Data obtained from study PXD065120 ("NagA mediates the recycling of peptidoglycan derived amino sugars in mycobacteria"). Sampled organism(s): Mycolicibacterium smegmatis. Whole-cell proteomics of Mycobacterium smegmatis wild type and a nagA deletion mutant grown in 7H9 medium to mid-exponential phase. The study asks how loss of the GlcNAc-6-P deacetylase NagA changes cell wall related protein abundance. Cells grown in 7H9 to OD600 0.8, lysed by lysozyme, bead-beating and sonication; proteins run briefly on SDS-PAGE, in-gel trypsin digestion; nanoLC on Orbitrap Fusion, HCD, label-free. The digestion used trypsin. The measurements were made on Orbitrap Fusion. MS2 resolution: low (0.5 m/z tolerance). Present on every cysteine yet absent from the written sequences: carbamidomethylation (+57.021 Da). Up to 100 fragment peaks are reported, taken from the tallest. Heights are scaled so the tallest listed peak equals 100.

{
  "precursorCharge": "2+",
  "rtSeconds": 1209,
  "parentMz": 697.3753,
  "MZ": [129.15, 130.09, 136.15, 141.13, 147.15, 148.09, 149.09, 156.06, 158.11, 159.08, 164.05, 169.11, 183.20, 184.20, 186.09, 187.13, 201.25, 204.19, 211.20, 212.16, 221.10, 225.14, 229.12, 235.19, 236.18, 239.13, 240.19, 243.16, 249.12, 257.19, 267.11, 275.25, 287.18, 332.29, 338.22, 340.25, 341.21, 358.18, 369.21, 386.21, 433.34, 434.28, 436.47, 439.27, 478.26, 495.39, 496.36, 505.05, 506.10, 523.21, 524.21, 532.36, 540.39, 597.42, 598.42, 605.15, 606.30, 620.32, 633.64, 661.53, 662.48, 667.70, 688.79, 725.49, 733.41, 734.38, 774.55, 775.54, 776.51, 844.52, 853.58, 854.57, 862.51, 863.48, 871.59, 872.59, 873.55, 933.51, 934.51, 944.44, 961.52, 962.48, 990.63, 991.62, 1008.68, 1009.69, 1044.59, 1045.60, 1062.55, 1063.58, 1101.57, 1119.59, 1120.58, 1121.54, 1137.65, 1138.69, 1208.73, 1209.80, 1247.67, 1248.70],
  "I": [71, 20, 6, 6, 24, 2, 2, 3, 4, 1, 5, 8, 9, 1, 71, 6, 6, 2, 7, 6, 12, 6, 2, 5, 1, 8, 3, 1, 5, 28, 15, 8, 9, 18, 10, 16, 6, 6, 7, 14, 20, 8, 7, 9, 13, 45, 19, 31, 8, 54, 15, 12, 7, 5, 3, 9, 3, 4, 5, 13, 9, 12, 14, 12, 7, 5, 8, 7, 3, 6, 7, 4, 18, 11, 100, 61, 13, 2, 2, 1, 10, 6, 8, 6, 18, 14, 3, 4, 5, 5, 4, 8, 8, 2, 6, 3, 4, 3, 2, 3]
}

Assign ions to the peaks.
871.59 y8 | 186.09 b2 | 129.15 y1-18 | 872.59 y8 isotope | 523.21 b5 | 505.05 y9^2+ | 257.19 b3 | 147.15 y1 | 433.34 y4 | 862.51 b8 | 1008.68 y9 | 332.29 y3 | 524.21 b5 isotope | 386.21 b4 | 1009.69 y9 isotope | 661.53 y6 | 532.36 y5 | 863.48 b8 isotope | 961.52 b9 | 605.15 y11^2+ | 169.11 b2-17 | 275.25 y2 | 1120.58 y10-17 | 990.63 y9-18 | 1119.59 b11 | 239.13 b3-18 | 774.55 y7 | 434.28 y4 isotope | 853.58 y8-18 | 436.47 y8^2+ | 733.41 b7 | 369.21 b4-17 | 962.48 b9 isotope | 844.52 b8-18 | 1137.65 y10 | 358.18 a4 | 1062.55 b10 | 1045.60 b10-17 | 1208.73 y11 | 158.11 a2 | 620.32 b6 | 1101.57 b11-18 | 1138.69 y10 isotope | 1044.59 b10-18 | 1209.80 y11 isotope | 1247.67 b12 | 933.51 a9 | 1121.54 y10-17 isotope | 229.12 a3

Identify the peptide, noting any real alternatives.
ANAEHPIEVTGKK
Probability correct: 0.99
Runners-up: none in contention